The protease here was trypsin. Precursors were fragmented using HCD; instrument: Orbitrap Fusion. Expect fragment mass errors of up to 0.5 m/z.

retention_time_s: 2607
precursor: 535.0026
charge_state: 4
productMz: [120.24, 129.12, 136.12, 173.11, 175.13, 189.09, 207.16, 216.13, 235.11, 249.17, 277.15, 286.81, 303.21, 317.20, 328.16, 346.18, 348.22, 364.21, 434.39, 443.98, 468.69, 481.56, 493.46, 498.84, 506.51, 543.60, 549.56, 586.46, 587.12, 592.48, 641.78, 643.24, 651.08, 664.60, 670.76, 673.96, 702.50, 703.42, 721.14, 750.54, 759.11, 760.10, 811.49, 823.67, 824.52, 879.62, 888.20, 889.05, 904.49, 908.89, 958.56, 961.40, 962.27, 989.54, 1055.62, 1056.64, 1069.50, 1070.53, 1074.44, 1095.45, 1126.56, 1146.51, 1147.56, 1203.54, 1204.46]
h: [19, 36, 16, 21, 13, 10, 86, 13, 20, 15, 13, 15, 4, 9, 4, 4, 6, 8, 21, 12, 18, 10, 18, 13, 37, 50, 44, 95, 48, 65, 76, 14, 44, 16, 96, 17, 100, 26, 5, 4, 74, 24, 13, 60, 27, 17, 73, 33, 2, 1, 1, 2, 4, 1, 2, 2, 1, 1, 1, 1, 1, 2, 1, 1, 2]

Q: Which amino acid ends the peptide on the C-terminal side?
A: R (arginine).

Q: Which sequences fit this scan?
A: GASFEELCHNYAQDRLQR, 99%

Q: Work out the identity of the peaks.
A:
imm F: 120.24
b(2): 129.12
imm Y: 136.12
y(1): 175.13
b(3): 216.13
y(4)(2+): 286.81
y(2): 303.21
b(4)-17: 346.18
y(10)(3+): 434.39
y(7)(2+): 443.98
y(11)(3+): 468.69
y(12)(3+): 506.51
y(13)(3+): 549.56
y(14)(3+): 592.48
y(15)(3+) or y(10)-18(2+): 641.78
y(10)(2+): 651.08
y(16)(3+): 670.76
y(11)(2+): 702.50
y(12)(2+): 759.11
y(13)(2+): 823.67
y(14)(2+): 888.20
y(15)(2+): 961.40
y(9)-17: 1146.51
y(9)-17 iso1: 1147.56